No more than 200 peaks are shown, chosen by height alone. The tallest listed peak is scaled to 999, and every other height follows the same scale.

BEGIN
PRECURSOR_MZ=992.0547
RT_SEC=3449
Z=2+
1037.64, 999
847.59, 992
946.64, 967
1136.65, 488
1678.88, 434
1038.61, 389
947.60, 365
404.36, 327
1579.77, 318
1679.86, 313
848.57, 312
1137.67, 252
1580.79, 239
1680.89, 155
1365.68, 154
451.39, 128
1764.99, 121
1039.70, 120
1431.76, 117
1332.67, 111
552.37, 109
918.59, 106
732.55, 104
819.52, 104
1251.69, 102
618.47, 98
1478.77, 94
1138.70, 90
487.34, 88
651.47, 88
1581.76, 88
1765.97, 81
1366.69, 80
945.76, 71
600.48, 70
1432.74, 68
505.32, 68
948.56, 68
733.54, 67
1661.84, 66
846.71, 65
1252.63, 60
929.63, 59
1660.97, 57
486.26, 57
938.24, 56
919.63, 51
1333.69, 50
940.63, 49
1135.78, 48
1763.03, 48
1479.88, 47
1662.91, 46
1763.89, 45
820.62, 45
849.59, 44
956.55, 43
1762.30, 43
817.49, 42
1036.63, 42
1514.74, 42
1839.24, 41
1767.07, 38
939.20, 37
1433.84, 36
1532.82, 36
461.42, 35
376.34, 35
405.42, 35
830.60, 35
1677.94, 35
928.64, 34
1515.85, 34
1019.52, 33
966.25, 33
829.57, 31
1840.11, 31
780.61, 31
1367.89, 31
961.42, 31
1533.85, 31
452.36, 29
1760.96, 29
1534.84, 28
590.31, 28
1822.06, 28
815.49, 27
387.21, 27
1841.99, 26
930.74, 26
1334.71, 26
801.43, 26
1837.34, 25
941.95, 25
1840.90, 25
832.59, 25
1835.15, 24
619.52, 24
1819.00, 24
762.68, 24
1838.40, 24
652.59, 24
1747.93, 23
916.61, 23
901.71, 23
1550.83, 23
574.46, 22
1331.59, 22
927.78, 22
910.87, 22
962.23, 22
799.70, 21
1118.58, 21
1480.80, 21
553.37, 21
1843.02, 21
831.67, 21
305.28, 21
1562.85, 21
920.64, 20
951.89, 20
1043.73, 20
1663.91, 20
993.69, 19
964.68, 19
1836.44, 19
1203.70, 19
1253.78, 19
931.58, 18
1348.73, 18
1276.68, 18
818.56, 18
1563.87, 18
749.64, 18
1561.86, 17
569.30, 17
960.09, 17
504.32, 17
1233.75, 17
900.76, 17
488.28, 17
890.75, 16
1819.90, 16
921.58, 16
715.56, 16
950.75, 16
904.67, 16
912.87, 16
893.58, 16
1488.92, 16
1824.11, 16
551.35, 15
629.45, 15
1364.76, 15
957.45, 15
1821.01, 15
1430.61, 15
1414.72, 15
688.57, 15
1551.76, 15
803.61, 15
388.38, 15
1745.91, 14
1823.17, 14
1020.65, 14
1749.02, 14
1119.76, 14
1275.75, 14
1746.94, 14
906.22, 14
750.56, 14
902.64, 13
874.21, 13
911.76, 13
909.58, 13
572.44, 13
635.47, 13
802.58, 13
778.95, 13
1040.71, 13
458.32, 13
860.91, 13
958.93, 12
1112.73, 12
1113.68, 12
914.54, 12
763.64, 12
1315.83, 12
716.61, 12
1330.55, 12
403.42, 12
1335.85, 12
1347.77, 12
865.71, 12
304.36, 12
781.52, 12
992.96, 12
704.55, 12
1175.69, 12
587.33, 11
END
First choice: (+304.21)-VTLNDVPC(+57.02)EVTK(+304.21)
Posterior probability: 99%
Formula: C72[13C]14H147N21[15N]2O27S
Precursor mass error: -1.0 ppm
Cleavages seen: 11 of 11
Protein match: Plexin-B2 (Plxnb2, A6K7K6)
Order not shown by the fragments: none
Peaks accounted for:
y6	1037.64
b5	847.59
b6	946.64
y7	1136.65
y6 isotope	1038.61
b6 isotope	947.60
b1	404.36
y11	1579.77
b5 isotope	848.57
y7 isotope	1137.67
y11 isotope	1580.79
y9	1365.68
y1	451.39
b10	1431.76
b9	1332.67
y2	552.37
a6	918.59
b4	732.55
a5	819.52
y8	1251.69
b3	618.47
y10	1478.77
b2-H2O	487.34
y3	651.47
y9 isotope	1366.69
b3-H2O	600.48
b10 isotope	1432.74
b2	505.32
y8 isotope	1252.63
b6-NH3	929.63
b9 isotope	1333.69
y5	940.63
y10 isotope	1479.88
b11-H2O	1514.74
b11	1532.82
a1	376.34
b1 isotope	405.42
b5-NH3	830.60
b6-H2O	928.64
y6-H2O	1019.52
b5-H2O	829.57
y4	780.61
b11 isotope	1533.85
y1 isotope	452.36
b6-NH3 isotope	930.74
b3 isotope	619.52
y3 isotope	652.59
y7-H2O	1118.58
y2 isotope	553.37
b5-NH3 isotope	831.67
y11-NH3	1562.85
b7	1043.73
y11-NH3 isotope	1563.87
b2-H2O isotope	488.28
y6-H2O isotope	1020.65
y7-H2O isotope	1119.76
y4 isotope	781.52

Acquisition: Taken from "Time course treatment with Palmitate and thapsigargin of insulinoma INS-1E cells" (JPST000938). The sample was sourced from Rattus rattus. The sample: material: INS-1E insulinoma cells; strain: INS-1E. Digestion protease: trypsin. Instrument and fragmentation method: LTQ Orbitrap Velos, CID. Fragment masses are of low resolution, good to about 0.5 m/z.